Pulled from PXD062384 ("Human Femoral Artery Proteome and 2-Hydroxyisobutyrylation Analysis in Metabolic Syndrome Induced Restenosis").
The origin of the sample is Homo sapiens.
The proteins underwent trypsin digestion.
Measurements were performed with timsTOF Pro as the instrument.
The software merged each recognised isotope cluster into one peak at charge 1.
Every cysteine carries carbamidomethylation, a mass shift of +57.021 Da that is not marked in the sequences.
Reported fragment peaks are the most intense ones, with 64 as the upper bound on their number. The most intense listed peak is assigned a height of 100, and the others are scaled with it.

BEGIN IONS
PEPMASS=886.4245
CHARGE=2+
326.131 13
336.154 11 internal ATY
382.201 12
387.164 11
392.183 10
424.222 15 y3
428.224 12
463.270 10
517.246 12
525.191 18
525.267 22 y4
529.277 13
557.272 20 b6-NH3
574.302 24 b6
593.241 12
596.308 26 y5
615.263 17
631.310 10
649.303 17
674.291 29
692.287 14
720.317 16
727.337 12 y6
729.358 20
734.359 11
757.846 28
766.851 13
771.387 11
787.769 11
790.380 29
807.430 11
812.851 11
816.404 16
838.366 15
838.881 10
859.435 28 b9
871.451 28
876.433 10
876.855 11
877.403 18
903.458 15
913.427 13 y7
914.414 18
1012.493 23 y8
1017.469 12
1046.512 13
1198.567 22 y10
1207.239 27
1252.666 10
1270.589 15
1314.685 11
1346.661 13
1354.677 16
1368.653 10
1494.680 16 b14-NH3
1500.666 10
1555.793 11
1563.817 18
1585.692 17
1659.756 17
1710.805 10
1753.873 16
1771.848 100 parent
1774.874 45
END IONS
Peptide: LGAGQFGEVWMATYNK - 0.99
Modifications: none; Elemental formula: C81H118N20O23S; Calculated monoisotopic mass: 1770.8399 Da; Precursor mass error: -3.1 ppm; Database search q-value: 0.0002; Observed mass: 1770.834 Da